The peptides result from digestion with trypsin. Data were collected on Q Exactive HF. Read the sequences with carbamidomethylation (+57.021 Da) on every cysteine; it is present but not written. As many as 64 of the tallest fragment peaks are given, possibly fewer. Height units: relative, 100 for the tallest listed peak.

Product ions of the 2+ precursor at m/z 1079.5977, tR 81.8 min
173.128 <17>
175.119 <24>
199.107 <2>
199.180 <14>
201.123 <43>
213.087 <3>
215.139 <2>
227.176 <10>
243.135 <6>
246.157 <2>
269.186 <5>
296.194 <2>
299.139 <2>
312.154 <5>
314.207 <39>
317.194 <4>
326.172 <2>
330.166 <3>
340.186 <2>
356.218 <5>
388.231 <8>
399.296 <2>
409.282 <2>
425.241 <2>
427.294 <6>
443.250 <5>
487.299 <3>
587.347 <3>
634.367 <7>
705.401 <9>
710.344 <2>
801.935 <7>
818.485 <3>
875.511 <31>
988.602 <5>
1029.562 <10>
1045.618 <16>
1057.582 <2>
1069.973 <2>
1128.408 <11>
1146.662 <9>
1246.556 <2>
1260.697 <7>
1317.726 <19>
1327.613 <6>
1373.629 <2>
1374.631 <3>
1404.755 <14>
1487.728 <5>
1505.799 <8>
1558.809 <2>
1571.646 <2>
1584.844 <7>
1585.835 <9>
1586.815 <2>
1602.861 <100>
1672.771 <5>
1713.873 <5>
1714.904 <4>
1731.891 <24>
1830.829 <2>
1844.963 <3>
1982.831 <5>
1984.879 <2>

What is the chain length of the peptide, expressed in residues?
It has 22 residues.

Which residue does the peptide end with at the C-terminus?
Residue: arginine (R).

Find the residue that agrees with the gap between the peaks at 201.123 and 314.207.
It works out to 113.084, which fits leucine or isoleucine (L/I) (residue mass 113.084).

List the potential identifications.
TVLIEPTSGNTGIGLAFVAAAR
Reliability: 99%

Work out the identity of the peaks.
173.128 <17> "a2"
175.119 <24> "y1"
199.107 <2> "int. PT"
199.180 <14> "int. LI-CO"
201.123 <43> "b2"
213.087 <3> "unassigned"
215.139 <2> "int. IE-CO"
227.176 <10> "int. LI"
243.135 <6> "int. IE"
246.157 <2> "y2"
269.186 <5> "unassigned"
296.194 <2> "b3-H2O"
299.139 <2> "unassigned"
312.154 <5> "unassigned"
314.207 <39> "b3"
317.194 <4> "y3"
326.172 <2> "unassigned"
330.166 <3> "unassigned"
340.186 <2> "int. IEP"
356.218 <5> "int. LIE"
388.231 <8> "y4"
399.296 <2> "a4"
409.282 <2> "b4-H2O"
425.241 <2> "unassigned"
427.294 <6> "b4"
443.250 <5> "unassigned"
487.299 <3> "y5"
587.347 <3> "unassigned"
634.367 <7> "y6"
705.401 <9> "y7"
710.344 <2> "unassigned"
801.935 <7> "y17++"
818.485 <3> "y8"
875.511 <31> "y9"
988.602 <5> "y10"
1029.562 <10> "unassigned"
1045.618 <16> "y11"
1057.582 <2> "unassigned"
1069.973 <2> "unassigned"
1128.408 <11> "unassigned"
1146.662 <9> "y12"
1246.556 <2> "unassigned"
1260.697 <7> "y13"
1317.726 <19> "y14"
1327.613 <6> "unassigned"
1373.629 <2> "unassigned"
1374.631 <3> "unassigned"
1404.755 <14> "y15"
1487.728 <5> "unassigned"
1505.799 <8> "y16"
1558.809 <2> "unassigned"
1571.646 <2> "unassigned"
1584.844 <7> "y17-H2O"
1585.835 <9> "y17-NH3"
1586.815 <2> "unassigned"
1602.861 <100> "y17"
1672.771 <5> "unassigned"
1713.873 <5> "y18-H2O"
1714.904 <4> "y18-NH3"
1731.891 <24> "y18"
1830.829 <2> "unassigned"
1844.963 <3> "y19"
1982.831 <5> "unassigned"
1984.879 <2> "unassigned"

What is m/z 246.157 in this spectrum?
m/z 246.157 is assigned as y2, that is, the last 2 residues (AR), charge 1+.

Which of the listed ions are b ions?
b2, b3 and b4.

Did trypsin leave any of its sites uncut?
No missed cleavages.